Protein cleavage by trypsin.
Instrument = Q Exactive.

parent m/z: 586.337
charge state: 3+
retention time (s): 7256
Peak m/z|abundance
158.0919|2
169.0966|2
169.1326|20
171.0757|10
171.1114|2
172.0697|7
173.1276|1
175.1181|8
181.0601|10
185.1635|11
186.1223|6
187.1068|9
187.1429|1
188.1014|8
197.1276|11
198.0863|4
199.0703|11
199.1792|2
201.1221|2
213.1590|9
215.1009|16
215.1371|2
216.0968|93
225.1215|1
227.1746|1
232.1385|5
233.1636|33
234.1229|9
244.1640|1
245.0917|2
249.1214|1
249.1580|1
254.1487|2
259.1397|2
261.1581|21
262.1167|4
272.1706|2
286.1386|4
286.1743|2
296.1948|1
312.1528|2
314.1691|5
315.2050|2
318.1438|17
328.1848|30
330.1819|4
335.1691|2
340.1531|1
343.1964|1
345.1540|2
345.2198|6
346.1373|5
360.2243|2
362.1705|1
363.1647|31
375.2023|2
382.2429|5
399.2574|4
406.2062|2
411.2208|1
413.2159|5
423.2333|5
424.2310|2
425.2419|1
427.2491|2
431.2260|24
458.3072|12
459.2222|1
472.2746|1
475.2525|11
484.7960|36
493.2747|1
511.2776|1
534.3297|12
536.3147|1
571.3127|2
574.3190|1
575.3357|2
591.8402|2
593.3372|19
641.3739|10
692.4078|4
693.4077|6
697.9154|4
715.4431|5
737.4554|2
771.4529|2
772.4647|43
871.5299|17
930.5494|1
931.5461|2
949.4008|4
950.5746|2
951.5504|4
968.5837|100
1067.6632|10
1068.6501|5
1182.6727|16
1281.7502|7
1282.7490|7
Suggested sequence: TNFIVDVPVGKELLGR (confidence 99%)
PTMs: none
Elemental formula: C80H133N21O23
Matched intensity: 79%
Bond coverage: 13 of 15
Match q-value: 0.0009
Observed mass: 1755.989 Da
Peak annotations:
ion	m/z
y1-NH3	158.0919
int(VP-CO)	169.1326
int(LG)	171.1114
y1	175.1181
int(IV-CO)	185.1635
int(GK)	186.1223
int(VD-CO)	187.1068
a2	188.1014
int(VP)	197.1276
b2-H2O	198.0863
b2-NH3	199.0703
int(LL-CO)	199.1792
int(IV)	213.1590
int(VD)	215.1009
b2	216.0968
int(LL)	227.1746
y2	232.1385
int(FI-CO)	233.1636
int(NF-CO)	234.1229
int(PVG)	254.1487
int(FI)	261.1581
int(NF)	262.1167
int(VPV)	296.1948
int(DVP)	312.1528
int(VDV)	314.1691
int(IVD)	328.1848
a3	335.1691
b3-H2O	345.1540
y3	345.2198
b3-NH3	346.1373
int(FIV)	360.2243
b3	363.1647
int(NFI)	375.2023
int(PVGK)	382.2429
int(VDVP)	411.2208
y4	458.3072
b4-NH3	459.2222
int(FIVD)	475.2525
y9 2+	484.7960
y10 2+	534.3297
y11 2+	591.8402
y12 2+	641.3739
y13 2+	697.9154
y6	715.4431
y14 2+	771.4529
y7	772.4647
y8	871.5299
y9-H2O	950.5746
y9-NH3	951.5504
y9	968.5837
y10	1067.6632
y11	1182.6727
y12	1281.7502
y12 iso1	1282.7490